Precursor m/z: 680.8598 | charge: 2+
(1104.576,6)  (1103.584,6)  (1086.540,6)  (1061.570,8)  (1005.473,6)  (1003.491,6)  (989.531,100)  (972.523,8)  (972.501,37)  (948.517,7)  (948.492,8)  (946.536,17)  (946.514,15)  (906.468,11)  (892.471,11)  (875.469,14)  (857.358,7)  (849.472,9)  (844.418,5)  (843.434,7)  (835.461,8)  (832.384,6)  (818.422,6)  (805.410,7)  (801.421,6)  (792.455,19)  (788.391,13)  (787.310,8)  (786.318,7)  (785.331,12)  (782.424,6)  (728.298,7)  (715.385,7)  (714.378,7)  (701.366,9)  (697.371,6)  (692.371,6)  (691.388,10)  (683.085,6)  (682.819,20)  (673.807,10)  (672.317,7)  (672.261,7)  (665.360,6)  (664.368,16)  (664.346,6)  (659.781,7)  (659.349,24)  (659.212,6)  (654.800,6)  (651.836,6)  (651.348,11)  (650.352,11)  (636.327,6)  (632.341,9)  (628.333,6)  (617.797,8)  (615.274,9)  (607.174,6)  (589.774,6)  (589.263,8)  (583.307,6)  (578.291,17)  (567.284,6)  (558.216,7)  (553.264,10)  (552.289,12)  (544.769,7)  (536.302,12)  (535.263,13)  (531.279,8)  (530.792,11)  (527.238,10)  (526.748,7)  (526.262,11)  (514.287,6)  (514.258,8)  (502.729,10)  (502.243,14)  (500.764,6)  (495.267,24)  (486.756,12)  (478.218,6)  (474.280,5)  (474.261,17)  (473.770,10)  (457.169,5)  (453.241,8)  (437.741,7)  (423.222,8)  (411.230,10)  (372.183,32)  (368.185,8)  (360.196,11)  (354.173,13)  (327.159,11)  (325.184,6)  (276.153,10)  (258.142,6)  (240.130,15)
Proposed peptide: GSLNPGK(carb)QLFEK, probability 90%
Modified residues: carbamylation on K7 | Elemental formula: C60H97N17O19 | Theoretical neutral mass: 1359.7147 Da | Error: -7.1 ppm | Share of listed intensity explained: 33% | Backbone bonds with an ion: 8 of 11 | Neutral mass: 1359.705 Da | Order not shown by the fragments: G1-L3, E11-K12
Fragment annotation: b3-H2O at 240.130 | b3 at 258.142 | y2 at 276.153 | internal LNP at 325.184 | b4-H2O at 354.173 | b4 at 372.183 | y3 at 423.222 | y7-H2O(2+) at 437.741 | y8-NH3(2+) at 486.756 | y8(2+) at 495.267 | b6 at 526.262 | y4 at 536.302 | y9(2+) at 552.289 | y5 at 664.368 | y6-NH3 at 818.422 | y6 at 835.461 | y7-NH3 at 875.469 | y7 at 892.471 | y8-NH3 at 972.523 | y8 at 989.531 | y9-NH3 at 1086.540 | y9 at 1103.584

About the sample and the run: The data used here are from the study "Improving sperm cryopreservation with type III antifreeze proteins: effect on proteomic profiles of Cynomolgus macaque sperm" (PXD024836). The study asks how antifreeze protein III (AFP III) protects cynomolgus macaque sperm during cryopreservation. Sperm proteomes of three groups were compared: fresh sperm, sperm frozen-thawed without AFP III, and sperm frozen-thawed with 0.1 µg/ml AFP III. Recorded for this sample: organism: Macaca fascicularis; material: sperm. The peptides come from proteins digested with trypsin. Instrument for these spectra: timsTOF Pro.